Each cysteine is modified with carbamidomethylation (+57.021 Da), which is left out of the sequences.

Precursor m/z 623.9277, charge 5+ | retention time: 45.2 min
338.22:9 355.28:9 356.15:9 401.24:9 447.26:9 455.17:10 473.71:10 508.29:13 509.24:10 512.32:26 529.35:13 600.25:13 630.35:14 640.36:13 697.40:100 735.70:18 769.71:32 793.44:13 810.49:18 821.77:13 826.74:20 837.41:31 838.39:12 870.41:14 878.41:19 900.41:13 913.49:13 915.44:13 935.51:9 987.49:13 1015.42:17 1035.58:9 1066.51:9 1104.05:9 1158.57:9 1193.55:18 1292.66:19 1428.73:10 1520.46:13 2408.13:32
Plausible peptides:
1) RLLEQGITGPEGHVLSHPEEVEAEAVYR (toss-up)
Neutral mass: 3114.602 Da
Annotation: {"355.28": "a(3)", "508.29": "y(4)", "512.32": "b(4)", "697.40": "b(6)", "735.70": "y(20)+++", "810.49": "b(7)", "837.41": "y(7)"}

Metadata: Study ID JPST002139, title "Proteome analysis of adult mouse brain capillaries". Sample from Mus musculus. Sample details: time: adult. The digesting enzyme was trypsin. Spectra were acquired on TripleTOF 5600.